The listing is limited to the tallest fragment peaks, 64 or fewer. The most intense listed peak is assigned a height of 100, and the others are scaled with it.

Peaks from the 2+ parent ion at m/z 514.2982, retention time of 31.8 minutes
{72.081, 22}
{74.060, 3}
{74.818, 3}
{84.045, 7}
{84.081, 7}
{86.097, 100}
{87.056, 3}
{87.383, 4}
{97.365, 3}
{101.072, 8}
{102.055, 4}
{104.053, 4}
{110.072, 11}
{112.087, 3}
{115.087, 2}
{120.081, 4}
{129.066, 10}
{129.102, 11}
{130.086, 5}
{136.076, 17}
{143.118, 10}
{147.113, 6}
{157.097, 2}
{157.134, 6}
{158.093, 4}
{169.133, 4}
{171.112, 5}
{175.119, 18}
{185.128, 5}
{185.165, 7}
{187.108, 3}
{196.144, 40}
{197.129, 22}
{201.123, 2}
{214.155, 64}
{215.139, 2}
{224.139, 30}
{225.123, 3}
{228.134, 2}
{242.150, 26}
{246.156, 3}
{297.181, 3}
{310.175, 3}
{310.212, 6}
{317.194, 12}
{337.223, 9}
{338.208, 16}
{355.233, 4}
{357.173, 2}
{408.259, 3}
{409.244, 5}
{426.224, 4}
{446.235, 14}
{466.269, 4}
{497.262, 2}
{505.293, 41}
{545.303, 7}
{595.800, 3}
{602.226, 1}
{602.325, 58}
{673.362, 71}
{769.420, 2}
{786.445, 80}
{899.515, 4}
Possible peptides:
#1 QIIAGVEAAR (confident)
Modified residues: none
Elemental formula: C44H78N14O14
Theoretical neutral mass: 1026.5822 Da
Mass error: -0.3 ppm
Intensity explained: 77%
Bond coverage: 8 of 9
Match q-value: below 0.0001
Source protein: 1-acyl-sn-glycerol-3-phosphate acyltransferase (Pden_2015, A1B3L3)
Protein's organism: Paracoccus denitrificans
Observed mass: 1026.582 Da
Residues the ladder does not order: Q1-I2
Interpreted peaks:
{72.081, 22} = V immonium
{74.060, 3} = n/a
{74.818, 3} = n/a
{84.045, 7} = E-H2O immonium
{84.081, 7} = n/a
{86.097, 100} = L/I immonium
{87.056, 3} = n/a
{87.383, 4} = n/a
{97.365, 3} = n/a
{101.072, 8} = a1
{102.055, 4} = E immonium
{104.053, 4} = n/a
{110.072, 11} = n/a
{112.087, 3} = R-NH3 immonium
{115.087, 2} = n/a
{120.081, 4} = n/a
{129.066, 10} = internal-AG
{129.102, 11} = internal-GV-CO
{130.086, 5} = n/a
{136.076, 17} = n/a
{143.118, 10} = n/a
{147.113, 6} = n/a
{157.097, 2} = internal-GV
{157.134, 6} = internal-IA-CO
{158.093, 4} = y1-NH3
{169.133, 4} = n/a
{171.112, 5} = n/a
{175.119, 18} = y1
{185.128, 5} = internal-IA
{185.165, 7} = n/a
{187.108, 3} = n/a
{196.144, 40} = n/a
{197.129, 22} = n/a
{201.123, 2} = n/a
{214.155, 64} = a2
{215.139, 2} = n/a
{224.139, 30} = b2-H2O
{225.123, 3} = b2-NH3
{228.134, 2} = internal-AGV
{242.150, 26} = b2
{246.156, 3} = y2
{297.181, 3} = n/a
{310.175, 3} = n/a
{310.212, 6} = n/a
{317.194, 12} = y3
{337.223, 9} = b3-H2O
{338.208, 16} = b3-NH3
{355.233, 4} = b3
{357.173, 2} = n/a
{408.259, 3} = b4-H2O
{409.244, 5} = b4-NH3
{426.224, 4} = n/a
{446.235, 14} = y4
{466.269, 4} = b5-NH3
{497.262, 2} = n/a
{505.293, 41} = parent-H2O++
{545.303, 7} = y5
{595.800, 3} = n/a
{602.226, 1} = n/a
{602.325, 58} = y6
{673.362, 71} = y7
{769.420, 2} = y8-NH3
{786.445, 80} = y8
{899.515, 4} = n/a

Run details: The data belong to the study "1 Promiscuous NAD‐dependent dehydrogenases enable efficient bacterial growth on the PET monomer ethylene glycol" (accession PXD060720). Species of origin: Paracoccus denitrificans SD1. Experimental condition: material: cells. The peptides result from digestion with trypsin. The spectra come from Orbitrap Exploris 480, and fragmentation was by HCD.